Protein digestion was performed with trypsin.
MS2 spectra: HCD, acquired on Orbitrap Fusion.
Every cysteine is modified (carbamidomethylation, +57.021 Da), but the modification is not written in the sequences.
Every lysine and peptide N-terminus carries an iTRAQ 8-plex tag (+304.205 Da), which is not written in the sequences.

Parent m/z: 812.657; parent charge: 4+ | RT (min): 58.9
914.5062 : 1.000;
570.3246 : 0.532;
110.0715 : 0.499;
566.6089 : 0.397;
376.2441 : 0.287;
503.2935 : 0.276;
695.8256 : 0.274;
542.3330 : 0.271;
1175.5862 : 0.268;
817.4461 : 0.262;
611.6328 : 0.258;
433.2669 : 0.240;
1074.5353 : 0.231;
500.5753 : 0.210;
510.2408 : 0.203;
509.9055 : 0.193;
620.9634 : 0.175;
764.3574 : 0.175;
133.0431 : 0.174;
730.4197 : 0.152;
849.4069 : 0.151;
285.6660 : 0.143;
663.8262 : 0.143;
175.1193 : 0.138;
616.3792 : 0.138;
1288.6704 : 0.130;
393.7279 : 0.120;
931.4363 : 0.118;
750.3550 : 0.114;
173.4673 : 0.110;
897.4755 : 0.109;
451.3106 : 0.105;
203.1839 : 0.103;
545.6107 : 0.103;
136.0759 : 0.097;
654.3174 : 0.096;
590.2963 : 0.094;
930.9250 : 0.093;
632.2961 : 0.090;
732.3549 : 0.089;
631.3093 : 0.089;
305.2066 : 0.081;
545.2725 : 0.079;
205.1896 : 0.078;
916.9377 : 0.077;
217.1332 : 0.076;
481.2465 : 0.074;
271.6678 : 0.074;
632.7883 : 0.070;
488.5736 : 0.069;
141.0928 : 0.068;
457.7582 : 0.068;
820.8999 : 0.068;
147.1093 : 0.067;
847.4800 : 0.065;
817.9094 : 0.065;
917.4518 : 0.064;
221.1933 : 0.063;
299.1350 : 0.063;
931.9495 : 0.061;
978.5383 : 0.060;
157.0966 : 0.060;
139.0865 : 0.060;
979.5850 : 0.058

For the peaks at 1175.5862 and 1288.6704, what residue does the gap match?
They sit 113.0842 apart, and that matches leucine or isoleucine (L/I) (residue mass 113.0841).

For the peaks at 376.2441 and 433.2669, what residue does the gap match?
Measured gap 57.0228 versus residue mass 57.0215: a match to glycine (G).

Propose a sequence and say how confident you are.
AGHPFM[+15.9949]WNEHLGYVLTCPSNLGTGLR 99%

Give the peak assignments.
175.1193: y1
503.2935: y5
616.3792: y6
730.4197: y7
817.4461: y8
914.5062: y9
457.7582: y9^2
1074.5353: y10
1175.5862: y11
1288.6704: y12
376.2441: b1
433.2669: b2
570.3246: b3
285.6660: b3^2
481.2465: b6^2
631.3093: b8^2
695.8256: b9^2
764.3574: b10^2
509.9055: b10^3
820.8999: b11^2
849.4069: b12^2
566.6089: b12^3
930.9250: b13^2
620.9634: b13^3
897.4755: y9-17
542.3330: a3
299.1350: int PSN
110.0715: imm(H)
133.0431: imm(C(cam))
136.0759: imm(Y)
510.2408: b10^3 isotope

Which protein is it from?
Creatine kinase M-type (CKM, Q5XLD3), residues 267 to 292; it is shared, with other genes numbering 1.